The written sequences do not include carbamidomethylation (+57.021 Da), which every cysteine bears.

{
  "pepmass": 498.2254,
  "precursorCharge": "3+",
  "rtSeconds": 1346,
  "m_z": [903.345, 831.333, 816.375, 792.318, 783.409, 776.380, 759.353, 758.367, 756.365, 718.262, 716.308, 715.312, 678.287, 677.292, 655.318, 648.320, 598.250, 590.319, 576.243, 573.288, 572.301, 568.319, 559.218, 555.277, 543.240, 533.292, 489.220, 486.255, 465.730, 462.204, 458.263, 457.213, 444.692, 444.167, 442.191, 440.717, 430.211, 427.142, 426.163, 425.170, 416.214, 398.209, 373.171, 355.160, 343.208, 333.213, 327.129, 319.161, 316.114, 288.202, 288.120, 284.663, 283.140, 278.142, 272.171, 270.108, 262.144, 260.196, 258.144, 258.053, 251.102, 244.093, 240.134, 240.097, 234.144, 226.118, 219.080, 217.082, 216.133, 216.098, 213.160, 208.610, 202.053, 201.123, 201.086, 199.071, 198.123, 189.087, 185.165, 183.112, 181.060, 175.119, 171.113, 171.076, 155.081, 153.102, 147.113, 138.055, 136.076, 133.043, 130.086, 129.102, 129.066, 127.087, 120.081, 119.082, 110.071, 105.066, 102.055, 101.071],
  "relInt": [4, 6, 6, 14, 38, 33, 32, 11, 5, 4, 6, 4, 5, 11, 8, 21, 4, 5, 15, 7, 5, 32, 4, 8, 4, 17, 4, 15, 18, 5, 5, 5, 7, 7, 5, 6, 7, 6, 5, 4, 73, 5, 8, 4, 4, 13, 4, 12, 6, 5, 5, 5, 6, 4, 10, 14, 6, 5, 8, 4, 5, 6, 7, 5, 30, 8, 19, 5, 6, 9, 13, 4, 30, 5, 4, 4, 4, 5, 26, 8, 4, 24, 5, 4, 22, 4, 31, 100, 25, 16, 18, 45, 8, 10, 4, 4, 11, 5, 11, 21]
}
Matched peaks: y1 at 147.11 | y3 at 319.16 | y4 at 416.21 | y4++ at 208.61 | y5 at 576.24 | y6 at 677.29 | y7 at 792.32 | b2 at 258.14 | b3 at 373.17 | b4 at 486.26 | b5 at 573.29 | b7 at 816.38 | y1-H2O at 129.10 | y1-NH3 at 130.09 | y5-NH3 at 559.22 | y8-NH3 at 903.35 | b2-H2O at 240.13 | b3-H2O at 355.16 | b5-H2O at 555.28 | b5-H2O++ at 278.14 | a4 at 458.26 | int. PGD at 270.11 | imm(Q) at 101.07 | imm(E) at 102.06 | imm(C(cam)) at 133.04
Candidate: KEDLSQDTCPGDK (secure, 99%)
Chemical formula: C59H97N17O26S | Calculated mass: 1491.6511 Da | Error: +2.2 ppm | Intensity explained: 31% | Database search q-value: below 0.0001 | Source protein: Zinc finger protein 264 (ZNF264, O43296) | Protein positions: 76-88 | Residues the ladder does not order: K1-E2, G11-D12
Likely also present: AM[+15.9949]QDAEVSK, charge 2, m/z 497.73; its peaks: b2 at 219.08 | y2 at 234.14 | y3 at 333.21 | y5 at 533.29 | y6 at 648.32 | y7 at 776.38

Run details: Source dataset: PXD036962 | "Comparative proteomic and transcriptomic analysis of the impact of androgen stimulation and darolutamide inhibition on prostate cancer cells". Sampled organism(s): Homo sapiens. Conditions of this sample: strain: VCaP; material: prostate cancer cell line. Proteins were cut into peptides with trypsin. How were the spectra acquired? On Q Exactive Plus, using HCD.